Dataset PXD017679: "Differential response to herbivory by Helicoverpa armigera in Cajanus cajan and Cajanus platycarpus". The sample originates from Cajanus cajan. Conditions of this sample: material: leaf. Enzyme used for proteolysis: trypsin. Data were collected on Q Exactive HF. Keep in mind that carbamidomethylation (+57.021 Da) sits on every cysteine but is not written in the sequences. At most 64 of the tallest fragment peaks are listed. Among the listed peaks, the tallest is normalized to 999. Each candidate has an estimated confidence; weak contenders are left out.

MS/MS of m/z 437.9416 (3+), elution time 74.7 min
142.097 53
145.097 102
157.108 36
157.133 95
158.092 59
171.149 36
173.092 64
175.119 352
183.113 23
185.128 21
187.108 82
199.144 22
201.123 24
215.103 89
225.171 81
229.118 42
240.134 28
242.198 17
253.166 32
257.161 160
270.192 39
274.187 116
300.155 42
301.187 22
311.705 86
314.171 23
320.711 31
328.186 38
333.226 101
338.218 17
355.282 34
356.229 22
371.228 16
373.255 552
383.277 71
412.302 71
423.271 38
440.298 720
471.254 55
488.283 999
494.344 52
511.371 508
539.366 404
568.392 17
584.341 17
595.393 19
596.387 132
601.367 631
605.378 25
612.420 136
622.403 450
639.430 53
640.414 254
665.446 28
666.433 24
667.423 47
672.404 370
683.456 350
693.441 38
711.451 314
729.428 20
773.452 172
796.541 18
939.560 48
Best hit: RLLGVTALDVVR
Reliability: 99%
Formula: C58H106N18O16 | Calculated mass: 1310.8034 Da | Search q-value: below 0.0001 | Protein match: malate dehydrogenase (KK1_000699, A0A151SIF2) | Protein positions: 185-196 | Observed mass: 1310.803 Da | Order taken from the database: R1-L2
Fragment annotation:
145.097 internal TA-CO
157.108 y1-H2O
157.133 internal AL-CO
158.092 y1-NH3
171.149 internal VV-CO
173.092 internal TA
175.119 y1
183.113 internal VT-H2O
185.128 internal AL
187.108 internal DV-CO
199.144 internal VV
201.123 internal VT
215.103 internal DV
229.118 internal LD
242.198 a2
253.166 b2-NH3
257.161 y2-NH3
270.192 b2
274.187 y2
300.155 internal ALD
301.187 y5^2
311.705 b6-H2O^2
314.171 internal DVV
320.711 b6^2
328.186 internal LDV
355.282 a3
356.229 b7^2
371.228 internal LGVT
373.255 y3
383.277 b3
412.302 a4
423.271 b4-NH3
440.298 b4
471.254 y4-NH3
488.283 y4
511.371 a5
539.366 b5
584.341 y5-NH3
601.367 y5
612.420 a6
622.403 b6-H2O
640.414 b6
672.404 y6
683.456 a7
693.441 b7-H2O
711.451 b7
773.452 y7
939.560 b9